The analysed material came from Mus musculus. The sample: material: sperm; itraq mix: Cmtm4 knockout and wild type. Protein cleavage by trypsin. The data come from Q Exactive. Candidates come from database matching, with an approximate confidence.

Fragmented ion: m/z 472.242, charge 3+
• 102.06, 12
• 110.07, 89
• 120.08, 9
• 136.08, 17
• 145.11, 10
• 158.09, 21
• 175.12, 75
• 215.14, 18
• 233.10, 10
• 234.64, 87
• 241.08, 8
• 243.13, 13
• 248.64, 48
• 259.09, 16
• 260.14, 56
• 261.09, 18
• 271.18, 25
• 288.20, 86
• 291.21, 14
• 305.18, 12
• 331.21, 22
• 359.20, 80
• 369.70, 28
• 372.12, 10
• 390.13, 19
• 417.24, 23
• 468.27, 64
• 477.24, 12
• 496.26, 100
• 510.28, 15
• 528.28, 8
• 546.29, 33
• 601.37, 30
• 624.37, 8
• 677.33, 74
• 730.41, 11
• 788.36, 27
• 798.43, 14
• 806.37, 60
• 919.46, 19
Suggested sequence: [iTRAQ4plex]-DVHLEMEEIR, firm
Modified residues: an iTRAQ 4-plex tag on the N-terminus; Intensity explained: 83%; Source protein: Solute carrier family 2, facilitated glucose transporter member 5 (Slc2a5, Q9WV38); Residues: 241-250; Taxon: Mus musculus; Precursor neutral mass: 1413.704 Da; Order not fixed by the main ion series: none
Peak annotations: 102.06 imm(E) | 110.07 imm(H) | 145.11 cleaved tag | 158.09 y1-NH3 | 175.12 y1 | 215.14 internal LE-CO | 233.10 internal EM-CO | 241.08 internal EE-H2O | 243.13 internal LE | 248.64 b3++ | 259.09 internal EE | 260.14 b1 | 261.09 internal EM | 271.18 y2-NH3 | 288.20 y2 | 305.18 b4++ | 331.21 a2 | 359.20 b2 | 369.70 b5++ | 372.12 internal EME-H2O | 390.13 internal EME | 417.24 y3 | 468.27 a3 | 496.26 b3 | 528.28 y4-H2O | 546.29 y4 | 677.33 y5 | 788.36 y6-H2O | 806.37 y6 | 919.46 y7